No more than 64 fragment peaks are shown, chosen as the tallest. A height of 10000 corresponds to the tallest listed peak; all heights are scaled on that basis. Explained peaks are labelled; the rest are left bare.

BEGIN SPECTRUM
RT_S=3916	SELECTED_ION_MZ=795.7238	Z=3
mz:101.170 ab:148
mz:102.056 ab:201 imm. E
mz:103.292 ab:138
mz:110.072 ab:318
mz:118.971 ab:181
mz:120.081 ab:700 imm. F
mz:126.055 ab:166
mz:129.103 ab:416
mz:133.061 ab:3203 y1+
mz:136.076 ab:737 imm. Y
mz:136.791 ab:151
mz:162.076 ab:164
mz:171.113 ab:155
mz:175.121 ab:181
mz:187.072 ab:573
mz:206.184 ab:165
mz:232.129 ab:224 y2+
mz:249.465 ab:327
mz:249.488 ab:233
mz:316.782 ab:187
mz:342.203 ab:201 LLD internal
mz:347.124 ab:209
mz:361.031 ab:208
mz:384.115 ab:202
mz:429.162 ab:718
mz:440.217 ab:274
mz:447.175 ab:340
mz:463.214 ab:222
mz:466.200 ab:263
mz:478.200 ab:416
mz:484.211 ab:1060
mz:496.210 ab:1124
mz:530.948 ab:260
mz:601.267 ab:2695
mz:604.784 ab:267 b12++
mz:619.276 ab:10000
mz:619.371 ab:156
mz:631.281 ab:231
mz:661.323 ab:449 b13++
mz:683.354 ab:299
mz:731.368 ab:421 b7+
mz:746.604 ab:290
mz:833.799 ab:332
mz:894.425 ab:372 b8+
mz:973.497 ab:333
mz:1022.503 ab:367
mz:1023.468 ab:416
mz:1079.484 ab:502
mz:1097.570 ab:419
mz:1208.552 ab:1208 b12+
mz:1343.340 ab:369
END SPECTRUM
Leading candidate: TTRTPSSYGAGELLDFSLADAVN
Estimated probability: 90%
Not ruled out: none close
Molecular formula: C103H161N27O38; Theoretical neutral mass: 2384.1496 Da; Matched intensity: 24%; Protein match: Desmin (DES, P17661); Protein positions: 76-98; Measured neutral mass: 2384.150 Da; Residues whose order the peaks leave open: T1-S7, G9-E12, L14-A21

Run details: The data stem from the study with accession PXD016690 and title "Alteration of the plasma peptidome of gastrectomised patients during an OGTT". organism=Homo sapiens. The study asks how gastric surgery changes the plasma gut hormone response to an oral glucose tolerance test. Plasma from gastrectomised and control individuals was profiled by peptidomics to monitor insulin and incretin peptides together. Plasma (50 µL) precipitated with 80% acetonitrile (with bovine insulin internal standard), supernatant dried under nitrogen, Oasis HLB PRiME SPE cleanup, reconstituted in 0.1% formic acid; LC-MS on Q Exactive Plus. Sample details: material: blood plasma; extract: acetonitrile precipitation and HLB solid-phase extraction (peptides). Protease digestion: not performed.